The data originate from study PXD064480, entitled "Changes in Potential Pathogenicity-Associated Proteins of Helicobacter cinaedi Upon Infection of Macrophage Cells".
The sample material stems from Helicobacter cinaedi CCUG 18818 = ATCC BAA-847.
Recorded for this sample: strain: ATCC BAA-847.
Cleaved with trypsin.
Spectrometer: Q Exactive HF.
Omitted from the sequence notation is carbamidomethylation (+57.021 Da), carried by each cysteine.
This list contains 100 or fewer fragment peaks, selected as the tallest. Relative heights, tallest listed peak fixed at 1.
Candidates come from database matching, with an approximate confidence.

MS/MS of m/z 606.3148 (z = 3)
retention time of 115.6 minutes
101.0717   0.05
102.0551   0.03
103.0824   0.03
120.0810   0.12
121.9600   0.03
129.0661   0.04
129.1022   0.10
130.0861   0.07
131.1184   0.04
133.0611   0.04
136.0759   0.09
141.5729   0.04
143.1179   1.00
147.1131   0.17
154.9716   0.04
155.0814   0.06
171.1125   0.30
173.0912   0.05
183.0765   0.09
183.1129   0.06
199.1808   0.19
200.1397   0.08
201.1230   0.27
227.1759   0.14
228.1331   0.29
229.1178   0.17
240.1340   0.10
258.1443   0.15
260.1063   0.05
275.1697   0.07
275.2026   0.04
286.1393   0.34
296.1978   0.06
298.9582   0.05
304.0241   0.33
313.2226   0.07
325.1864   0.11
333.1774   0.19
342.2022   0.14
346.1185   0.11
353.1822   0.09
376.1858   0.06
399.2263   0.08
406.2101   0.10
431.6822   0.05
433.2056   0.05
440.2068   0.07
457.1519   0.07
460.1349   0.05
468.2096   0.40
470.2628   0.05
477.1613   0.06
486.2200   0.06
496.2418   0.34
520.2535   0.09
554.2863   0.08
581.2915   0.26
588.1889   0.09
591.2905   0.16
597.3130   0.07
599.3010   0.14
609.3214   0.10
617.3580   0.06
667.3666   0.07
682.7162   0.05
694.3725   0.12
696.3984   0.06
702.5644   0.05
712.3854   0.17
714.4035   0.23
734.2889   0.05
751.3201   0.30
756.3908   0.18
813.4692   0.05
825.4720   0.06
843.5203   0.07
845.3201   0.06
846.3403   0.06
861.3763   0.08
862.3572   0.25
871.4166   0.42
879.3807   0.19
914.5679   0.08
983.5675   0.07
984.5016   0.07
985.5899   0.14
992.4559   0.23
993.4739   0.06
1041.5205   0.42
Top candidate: EAGLDLLIIQCANMQK
How sure: 99%
Elemental formula: C77H133N21O25S2
Calculated mass: 1815.9223 Da
Backbone bonds with an ion: 11 of 15
Protein match: Alkanesulfonate monooxygenase (HCBAA847_2293, A0AAI8QI79)
Position in protein: 311-326
Taxon: Helicobacter cinaedi
Neutral mass: 1815.923 Da
Order taken from the database: E1-D5
Fragment assignments:
468.2096 b5-H2O
286.1393 int GLD
751.3201 y6
581.2915 b6-H2O
862.3572 y7-NH3
992.4559 y8
879.3807 y7
147.1131 y1
712.3854 b7
591.2905 y5
258.1443 y2-NH3
342.2022 int LDL
599.3010 b6
694.3725 b7-H2O
346.1185 int CAN
129.1022 y1-H2O
406.2101 y3
353.1822 b4-H2O
520.2535 y4
183.0765 b2-H2O
130.0861 y1-NH3
275.1697 y2
825.4720 b8
486.2200 b5
173.0912 a2
734.2889 y6-NH3
101.0717 imm(Q)
431.6822 y7-NH3++
102.0551 a1